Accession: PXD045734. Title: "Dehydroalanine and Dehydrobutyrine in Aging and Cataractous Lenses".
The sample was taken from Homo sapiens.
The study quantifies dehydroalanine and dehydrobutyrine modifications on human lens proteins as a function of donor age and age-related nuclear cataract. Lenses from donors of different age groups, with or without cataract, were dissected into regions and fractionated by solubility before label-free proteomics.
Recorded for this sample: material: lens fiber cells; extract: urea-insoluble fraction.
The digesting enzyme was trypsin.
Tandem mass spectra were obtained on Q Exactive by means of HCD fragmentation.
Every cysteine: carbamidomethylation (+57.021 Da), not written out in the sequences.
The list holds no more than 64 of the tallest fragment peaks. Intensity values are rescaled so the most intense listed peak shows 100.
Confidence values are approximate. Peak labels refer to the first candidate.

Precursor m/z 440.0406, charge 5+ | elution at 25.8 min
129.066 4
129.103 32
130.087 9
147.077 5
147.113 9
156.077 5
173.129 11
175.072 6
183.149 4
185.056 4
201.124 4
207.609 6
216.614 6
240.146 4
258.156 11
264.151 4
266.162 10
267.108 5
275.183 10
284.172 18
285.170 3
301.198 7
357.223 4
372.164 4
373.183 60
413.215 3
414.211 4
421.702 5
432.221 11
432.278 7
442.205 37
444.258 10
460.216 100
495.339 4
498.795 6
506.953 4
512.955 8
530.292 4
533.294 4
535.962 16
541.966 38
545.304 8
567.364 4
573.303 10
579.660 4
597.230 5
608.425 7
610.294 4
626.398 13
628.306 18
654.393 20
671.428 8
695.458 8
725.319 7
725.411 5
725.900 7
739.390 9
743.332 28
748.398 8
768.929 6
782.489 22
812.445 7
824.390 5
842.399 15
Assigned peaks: {"y1-H2O": 129.10, "y1-NH3": 130.09, "internal-SS-CO": 147.08, "y1": 147.11, "internal-SL-CO": 173.13, "internal-SS": 175.07, "internal-SL": 201.12, "b2-H2O": 240.15, "b2": 258.16, "y2-H2O": 266.16, "internal-EH": 267.11, "y2": 284.17, "internal-SLR": 357.22, "b3": 373.18, "y3": 413.22, "y7^2": 421.70, "a4": 432.22, "b4-H2O": 442.21, "internal-SSLR": 444.26, "b4": 460.22, "internal-RPIK": 495.34, "y13^3": 512.96, "y9-H2O^2": 533.29, "y14^3": 541.97, "a5": 545.30, "b5": 573.30, "y15^3": 579.66, "y5-H2O": 610.29, "y5": 628.31, "y6-H2O": 725.32, "y12^2": 725.41, "y6": 743.33, "y13^2": 768.93, "y14^2": 812.45, "y7-H2O": 824.39, "y7": 842.40}
Top candidate: RTDSLSSLRPIKVDSQEHK (confidence 99%)
Modified residues: none
Formula: C92H158N30O32
Precursor mass error: +0.4 ppm
Share of listed intensity explained: 71%
Bonds covered: 12 of 18
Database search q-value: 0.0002
From protein: Beta-crystallin B2 (CRYBB2, P43320)
Protein positions: 90-108
Organism: Homo sapiens